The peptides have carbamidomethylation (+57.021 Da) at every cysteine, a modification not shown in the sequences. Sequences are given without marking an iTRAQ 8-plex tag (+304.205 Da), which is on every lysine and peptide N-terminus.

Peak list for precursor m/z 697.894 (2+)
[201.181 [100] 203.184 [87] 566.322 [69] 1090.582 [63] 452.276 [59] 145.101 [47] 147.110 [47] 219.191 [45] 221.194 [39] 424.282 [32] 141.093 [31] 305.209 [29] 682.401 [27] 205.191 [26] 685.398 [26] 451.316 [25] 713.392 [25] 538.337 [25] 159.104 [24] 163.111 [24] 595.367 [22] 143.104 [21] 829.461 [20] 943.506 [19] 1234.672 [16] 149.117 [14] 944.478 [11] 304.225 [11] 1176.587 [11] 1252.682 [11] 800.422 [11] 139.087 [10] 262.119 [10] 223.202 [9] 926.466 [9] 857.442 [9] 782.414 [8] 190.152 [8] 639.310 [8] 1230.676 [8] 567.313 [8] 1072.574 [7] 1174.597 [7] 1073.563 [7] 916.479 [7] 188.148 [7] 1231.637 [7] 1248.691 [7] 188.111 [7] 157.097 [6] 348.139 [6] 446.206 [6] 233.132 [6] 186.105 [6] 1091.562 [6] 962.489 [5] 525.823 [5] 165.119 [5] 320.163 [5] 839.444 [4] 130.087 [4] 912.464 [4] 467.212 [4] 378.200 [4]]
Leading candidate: FNFSGSK
Posterior probability: 99%
Mods: only the fixed ones
Chemical formula: C50[13C]14H99N15[15N]2O17
Explained intensity: 35%
Bonds covered: 6 of 6
Organism: Capra hircus
Order not shown by the fragments: none
Marked peaks:
- 305.209: tag ion
- 424.282: a1
- 451.316: y1
- 452.276: b1
- 538.337: a2
- 566.322: b2
- 595.367: y3
- 682.401: y4
- 685.398: a3
- 713.392: b3
- 782.414: b4-H2O
- 800.422: b4
- 829.461: y5
- 839.444: b5-H2O
- 857.442: b5
- 916.479: a6
- 926.466: b6-H2O
- 943.506: y6
- 944.478: b6

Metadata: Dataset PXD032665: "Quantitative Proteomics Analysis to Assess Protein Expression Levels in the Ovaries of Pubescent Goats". Species of origin: Capra hircus. Experimental condition: strain: Anhui white goat; material: ovary; itraq mix: prepubertal and pubertal ovaries. Digestion of the proteins employed trypsin. Acquisition instrument: Q Exactive HF.